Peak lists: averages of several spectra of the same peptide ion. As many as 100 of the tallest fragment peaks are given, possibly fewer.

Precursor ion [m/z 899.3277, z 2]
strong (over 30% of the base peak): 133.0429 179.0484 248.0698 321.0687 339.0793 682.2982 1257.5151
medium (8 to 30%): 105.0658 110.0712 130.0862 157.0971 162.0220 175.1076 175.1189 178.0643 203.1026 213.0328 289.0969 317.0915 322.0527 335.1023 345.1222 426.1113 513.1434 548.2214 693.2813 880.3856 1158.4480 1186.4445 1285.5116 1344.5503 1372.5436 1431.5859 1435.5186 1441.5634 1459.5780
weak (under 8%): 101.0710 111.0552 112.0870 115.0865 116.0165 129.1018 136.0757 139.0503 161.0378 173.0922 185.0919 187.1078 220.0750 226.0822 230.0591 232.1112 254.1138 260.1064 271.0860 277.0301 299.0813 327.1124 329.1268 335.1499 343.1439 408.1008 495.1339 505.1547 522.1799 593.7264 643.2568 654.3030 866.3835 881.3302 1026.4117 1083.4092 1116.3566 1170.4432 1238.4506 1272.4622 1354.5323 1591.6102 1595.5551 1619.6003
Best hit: TTC(cam)YRPSC(cam)C(cam)VSSC(cam)C(cam)
Certainty: almost certain, 99%
Molecular formula: C67H108N22O26S5 | Monoisotopic mass: 1796.6409 Da | Share of listed intensity explained: 75% | Bond coverage: 11 of 13 | Residues whose order the peaks leave open: P6-S7
Fragment annotation: immonium R-NH3 (112.0870), immonium C(cam) (133.0429), immonium Y (136.0757), y1-H2O (161.0378), a2 (175.1076), y1 (179.0484), b2-H2O (185.0919), internal-VS (187.1078), b2 (203.1026), internal-SC(cam)-CO (220.0750), internal-SC(cam)-H2O (230.0591), internal-C(cam)V-CO (232.1112), internal-SC(cam) (248.0698), internal-C(cam)V (260.1064), internal-SSC(cam)-H2O (317.0915), y2-H2O (321.0687), internal-SSC(cam) (335.1023), y2 (339.0793), b3-H2O (345.1222), y3-H2O (408.1008), y3 (426.1113), y4-H2O (495.1339), internal-PSC(cam)C(cam) (505.1547), y4 (513.1434), b9^2 (593.7264), b10^2 (643.2568), a5 (654.3030), b5 (682.2982), b7 (866.3835), b8 (1026.4117), y9 (1116.3566), a9 (1158.4480), b9 (1186.4445), a10 (1257.5151), y10 (1272.4622), b10 (1285.5116), a11 (1344.5503), b11-H2O (1354.5323), b11 (1372.5436), a12 (1431.5859), y11 (1435.5186), b12-H2O (1441.5634), b12 (1459.5780), a13 (1591.6102), y12 (1595.5551), b13 (1619.6003)

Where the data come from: The analysed material came from Homo sapiens. Precursors were fragmented using HCD.